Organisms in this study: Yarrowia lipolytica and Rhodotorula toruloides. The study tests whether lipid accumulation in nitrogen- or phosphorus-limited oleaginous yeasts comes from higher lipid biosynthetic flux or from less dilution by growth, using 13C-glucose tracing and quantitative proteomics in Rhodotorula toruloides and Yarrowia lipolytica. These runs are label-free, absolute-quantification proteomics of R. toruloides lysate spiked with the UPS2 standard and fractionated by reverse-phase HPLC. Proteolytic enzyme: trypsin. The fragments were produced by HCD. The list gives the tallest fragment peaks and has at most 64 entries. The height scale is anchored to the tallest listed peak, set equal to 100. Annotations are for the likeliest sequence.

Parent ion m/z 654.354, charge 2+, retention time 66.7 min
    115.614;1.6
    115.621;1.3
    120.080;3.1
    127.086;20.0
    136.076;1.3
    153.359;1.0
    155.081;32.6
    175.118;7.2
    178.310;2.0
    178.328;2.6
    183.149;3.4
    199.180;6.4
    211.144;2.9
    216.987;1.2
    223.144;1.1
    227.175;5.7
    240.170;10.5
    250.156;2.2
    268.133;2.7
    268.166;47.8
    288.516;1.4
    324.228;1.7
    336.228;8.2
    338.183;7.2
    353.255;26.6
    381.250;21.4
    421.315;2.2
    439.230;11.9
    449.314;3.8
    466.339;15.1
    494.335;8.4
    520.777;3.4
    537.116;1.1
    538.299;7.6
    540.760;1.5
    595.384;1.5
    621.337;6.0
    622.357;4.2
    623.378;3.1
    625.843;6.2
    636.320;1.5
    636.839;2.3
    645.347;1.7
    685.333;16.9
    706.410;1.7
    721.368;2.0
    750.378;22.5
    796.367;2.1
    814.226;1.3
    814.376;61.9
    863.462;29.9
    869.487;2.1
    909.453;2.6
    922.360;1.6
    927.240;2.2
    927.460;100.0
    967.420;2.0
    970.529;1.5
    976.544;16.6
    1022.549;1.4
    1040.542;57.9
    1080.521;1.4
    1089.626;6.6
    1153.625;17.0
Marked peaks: 175.118 [y1], 338.183 [y2], 439.230 [y3], 538.299 [y4], 685.333 [y5], 814.376 [y6], 927.460 [y7], 1040.542 [y8], 520.777 [y8++], 1153.625 [y9], 625.843 [y10++], 155.081 [b2], 268.166 [b3], 381.250 [b4], 494.335 [b5], 623.378 [b6], 869.487 [b8], 970.529 [b9], 621.337 [y5-CH4SO], 750.378 [y6-CH4SO], 796.367 [y6-H2O], 863.462 [y7-CH4SO], 909.453 [y7-H2O], 976.544 [y8-CH4SO], 1089.626 [y9-CH4SO], 250.156 [b3-H2O], 706.410 [b7-CH4SO], 127.086 [a2], 240.170 [a3], 353.255 [a4], 466.339 [a5], 595.384 [a6], 622.357 [p-CH4SO++], 645.347 [p-H2O++], 183.149 [internal PL-CO], 199.180 [internal LL-CO], 211.144 [internal PL], 227.175 [internal LL], 324.228 [internal PLL], 136.076 [imm(Y)]
Putative peptide: GPLLLEM(ox)VTYR
Confidence: very high
PTMs: oxidation on M7
Intensity explained: 92%
Order not shown by the fragments: none